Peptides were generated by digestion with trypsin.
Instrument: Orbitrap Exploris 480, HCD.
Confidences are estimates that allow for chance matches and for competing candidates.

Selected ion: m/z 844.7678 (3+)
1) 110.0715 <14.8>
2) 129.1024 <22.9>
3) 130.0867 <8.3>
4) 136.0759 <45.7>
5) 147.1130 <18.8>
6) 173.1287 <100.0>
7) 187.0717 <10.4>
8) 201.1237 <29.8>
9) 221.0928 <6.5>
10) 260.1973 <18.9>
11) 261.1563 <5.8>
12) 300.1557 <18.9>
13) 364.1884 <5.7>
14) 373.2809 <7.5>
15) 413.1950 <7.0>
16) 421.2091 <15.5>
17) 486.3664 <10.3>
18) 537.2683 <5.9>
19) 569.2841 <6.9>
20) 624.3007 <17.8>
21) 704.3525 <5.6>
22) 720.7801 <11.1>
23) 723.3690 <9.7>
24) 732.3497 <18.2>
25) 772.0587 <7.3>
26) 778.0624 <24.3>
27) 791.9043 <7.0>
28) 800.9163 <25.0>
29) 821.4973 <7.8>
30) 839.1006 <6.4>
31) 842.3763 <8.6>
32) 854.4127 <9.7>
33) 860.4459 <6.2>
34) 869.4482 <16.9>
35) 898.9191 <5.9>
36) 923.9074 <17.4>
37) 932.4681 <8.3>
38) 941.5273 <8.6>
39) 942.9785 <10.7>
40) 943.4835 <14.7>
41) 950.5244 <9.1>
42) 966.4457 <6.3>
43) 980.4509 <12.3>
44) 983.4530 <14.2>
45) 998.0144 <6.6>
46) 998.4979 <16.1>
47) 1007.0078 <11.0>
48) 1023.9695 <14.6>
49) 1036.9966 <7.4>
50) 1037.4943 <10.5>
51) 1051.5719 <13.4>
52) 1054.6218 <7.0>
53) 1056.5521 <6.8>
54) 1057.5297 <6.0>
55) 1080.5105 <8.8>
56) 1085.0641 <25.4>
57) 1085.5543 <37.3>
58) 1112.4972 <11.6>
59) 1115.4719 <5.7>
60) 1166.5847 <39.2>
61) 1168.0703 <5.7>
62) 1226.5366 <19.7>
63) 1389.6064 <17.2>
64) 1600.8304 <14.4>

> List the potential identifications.
* SIYGVQFHPEVSHTEYGDIILK | confident, 99%

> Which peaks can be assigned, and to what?
173.1287 a2+ | 136.0759 immonium Y | 1166.5847 y20++ | 201.1237 b2+ | 1085.0641 y19++ | 800.9163 y14++ | 778.0624 y20+++ | 129.1024 y1-H2O+ | 260.1973 y2+ | 147.1130 y1+ | 732.3497 b13-H2O++ | 869.4482 y15++ | 998.4979 y17-NH3++ | 421.2091 b4+ | 110.0715 immonium H | 943.4835 y16++ 13C | 1023.9695 b18++ | 1600.8304 y14+ | 1051.5719 y9+ | 1007.0078 y17++ | 942.9785 y16++ | 486.3664 y4+ | 950.5244 y8+ | 1080.5105 b19++ | 130.0867 y1-NH3+ | 932.4681 b8+ | 373.2809 y3+ | 413.1950 QFH internal | 791.9043 y14-H2O++ | 1056.5521 y18++ | 998.0144 y17-H2O++ | 221.0928 YG internal | 839.1006 prec-NH3+++ | 966.4457 b17++ | 860.4459 y15-H2O++ | 364.1884 b3+
Looks chimeric with: DAIYNEEMVSFENK (2+), giving 187.0717 b2+ | 261.1563 y2+ | 300.1557 b3+ | 537.2683 y4+ | 624.3007 y5+ | 723.3690 y6+ | 854.4127 y7+ | 983.4530 y8+ | 1112.4972 y9+ | 1226.5366 y10+ | 1389.6064 y11+